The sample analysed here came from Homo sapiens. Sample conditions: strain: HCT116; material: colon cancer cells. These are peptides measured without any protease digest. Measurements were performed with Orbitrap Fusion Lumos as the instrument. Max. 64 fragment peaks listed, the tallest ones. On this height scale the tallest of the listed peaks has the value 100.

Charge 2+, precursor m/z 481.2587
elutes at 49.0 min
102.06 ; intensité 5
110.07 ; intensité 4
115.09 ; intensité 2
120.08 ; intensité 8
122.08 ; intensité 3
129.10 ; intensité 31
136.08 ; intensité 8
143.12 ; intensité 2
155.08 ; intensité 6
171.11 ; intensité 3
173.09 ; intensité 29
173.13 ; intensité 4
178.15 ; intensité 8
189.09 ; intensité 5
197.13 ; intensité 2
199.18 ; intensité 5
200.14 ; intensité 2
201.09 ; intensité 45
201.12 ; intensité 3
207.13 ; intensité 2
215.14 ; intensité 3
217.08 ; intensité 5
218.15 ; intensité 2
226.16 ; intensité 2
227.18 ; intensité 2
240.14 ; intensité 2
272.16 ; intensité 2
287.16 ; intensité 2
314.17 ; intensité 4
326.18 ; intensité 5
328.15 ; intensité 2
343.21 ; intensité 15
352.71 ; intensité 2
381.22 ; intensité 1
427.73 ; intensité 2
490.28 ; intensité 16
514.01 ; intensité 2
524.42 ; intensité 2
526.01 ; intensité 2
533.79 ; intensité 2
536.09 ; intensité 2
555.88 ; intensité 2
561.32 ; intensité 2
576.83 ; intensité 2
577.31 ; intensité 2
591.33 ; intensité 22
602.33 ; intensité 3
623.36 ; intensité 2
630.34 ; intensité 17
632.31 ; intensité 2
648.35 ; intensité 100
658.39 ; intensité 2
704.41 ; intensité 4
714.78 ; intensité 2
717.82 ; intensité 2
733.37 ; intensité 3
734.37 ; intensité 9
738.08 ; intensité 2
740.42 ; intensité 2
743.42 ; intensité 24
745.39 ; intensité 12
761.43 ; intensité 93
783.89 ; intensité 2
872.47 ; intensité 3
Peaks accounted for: 102.06: imm E | 120.08: imm F | 143.12: int. LG-CO | 171.11: int. LG | 173.09: a2 | 201.09: b2 | 272.16: int. LGT | 287.16: y5-H2O^2+ | 314.17: b3 | 326.18: y3-NH3 | 343.21: y3 | 381.22: y7^2+ | 427.73: b8-H2O^2+ | 490.28: y4 | 591.33: y5 | 630.34: y6-H2O | 648.35: y6 | 743.42: y7-H2O | 761.43: y7 | 872.47: b8
Best match: AELGTFPRA
Conf.: 99%
Other contenders: none found
Modified residues: none
Calculated monoisotopic mass: 960.5029 Da
Backbone bonds with an ion: 6 of 8
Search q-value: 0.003
Order taken from the database: A1-E2, P7-R8